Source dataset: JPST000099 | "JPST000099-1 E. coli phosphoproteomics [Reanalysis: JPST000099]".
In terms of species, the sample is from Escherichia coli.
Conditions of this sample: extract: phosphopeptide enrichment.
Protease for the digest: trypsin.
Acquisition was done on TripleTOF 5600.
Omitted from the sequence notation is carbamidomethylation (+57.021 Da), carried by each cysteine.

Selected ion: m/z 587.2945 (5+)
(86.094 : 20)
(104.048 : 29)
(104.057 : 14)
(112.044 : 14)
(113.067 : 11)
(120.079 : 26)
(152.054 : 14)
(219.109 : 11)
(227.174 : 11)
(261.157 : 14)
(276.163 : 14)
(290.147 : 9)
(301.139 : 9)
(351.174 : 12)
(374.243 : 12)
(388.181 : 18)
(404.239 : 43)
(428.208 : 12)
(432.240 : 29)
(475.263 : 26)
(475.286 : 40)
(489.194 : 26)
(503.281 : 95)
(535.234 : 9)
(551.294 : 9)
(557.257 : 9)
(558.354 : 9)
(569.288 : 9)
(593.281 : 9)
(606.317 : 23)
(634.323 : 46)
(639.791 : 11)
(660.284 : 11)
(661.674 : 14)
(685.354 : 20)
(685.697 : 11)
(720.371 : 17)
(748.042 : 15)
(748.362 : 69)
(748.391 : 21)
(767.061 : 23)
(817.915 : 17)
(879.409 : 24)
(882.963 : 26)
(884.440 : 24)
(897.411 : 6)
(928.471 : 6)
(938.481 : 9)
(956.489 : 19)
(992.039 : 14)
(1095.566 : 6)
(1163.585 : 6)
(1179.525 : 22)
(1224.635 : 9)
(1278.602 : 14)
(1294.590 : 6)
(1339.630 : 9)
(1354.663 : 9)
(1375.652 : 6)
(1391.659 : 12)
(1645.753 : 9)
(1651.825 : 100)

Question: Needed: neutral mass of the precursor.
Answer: The m/z less the proton mass (1.00728), all multiplied by 5, is 2931.436 Da.

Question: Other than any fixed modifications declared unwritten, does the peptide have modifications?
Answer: Nope.

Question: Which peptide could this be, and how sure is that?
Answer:
#1 RGAFAMGGMAAFIPSKDEEHNNQVLNK: 99%

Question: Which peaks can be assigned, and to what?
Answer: Imm-F 120.079, y2 261.157, y3 374.243, b4 432.240, b5 503.281, internal PSKDE 557.257, b6 634.323, y17^3+ 661.674, y18^3+ 685.354, a8 720.371, y20^3+ 748.042, b8 748.362, b9 879.409, y15^2+ 882.963, y16^2+ 956.489, y9 1095.566, y11 1339.630, y14 1651.825

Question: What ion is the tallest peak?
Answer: m/z 1651.825 = y14; the last 14 residues (PSKDEEHNNQVLNK), charge 1+.

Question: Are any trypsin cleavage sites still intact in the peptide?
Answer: 2 (after R1 and K16).

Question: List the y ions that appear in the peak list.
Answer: y2, y3, y9, y11, y14, y15, y16, y17, y18 and y20.

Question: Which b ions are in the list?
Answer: b4, b5, b6, b8 and b9.